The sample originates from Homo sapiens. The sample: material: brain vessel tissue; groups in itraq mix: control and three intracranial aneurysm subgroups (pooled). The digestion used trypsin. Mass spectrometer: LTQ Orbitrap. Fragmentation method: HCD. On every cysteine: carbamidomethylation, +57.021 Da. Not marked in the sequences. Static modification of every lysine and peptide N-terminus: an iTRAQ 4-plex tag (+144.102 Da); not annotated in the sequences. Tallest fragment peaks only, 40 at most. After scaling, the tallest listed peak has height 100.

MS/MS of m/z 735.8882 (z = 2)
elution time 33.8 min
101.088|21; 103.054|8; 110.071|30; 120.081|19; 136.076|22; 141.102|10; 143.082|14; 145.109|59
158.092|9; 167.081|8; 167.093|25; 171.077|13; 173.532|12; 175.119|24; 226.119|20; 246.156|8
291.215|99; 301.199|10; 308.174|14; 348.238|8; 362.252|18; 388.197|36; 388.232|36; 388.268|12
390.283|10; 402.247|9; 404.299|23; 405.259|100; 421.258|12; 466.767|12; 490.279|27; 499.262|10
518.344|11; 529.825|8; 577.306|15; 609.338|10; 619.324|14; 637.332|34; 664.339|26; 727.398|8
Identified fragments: 291.215: y1 +K, 405.259: y2 +N, 577.306: y4 +GD, 664.339: y5 +S, 308.174: b1 +Y, 421.258: b2 +L, 637.332: b4 +SE, 388.232: y2-NH3, 490.279: b3-H2O, 619.324: b4-H2O, 609.338: a4, 136.076: immonium Y, 145.109: whole tag
Best hit: YLSEVASGDNK
P(correct): 0.99
Calculated monoisotopic mass: 1469.7606 Da
Error: +0.9 ppm
Backbone bonds with an ion: 7 of 10
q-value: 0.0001
Organism: Homo sapiens
Neutral mass: 1469.762 Da
Residues whose order the peaks leave open: S3-E4, V5-A6, G8-D9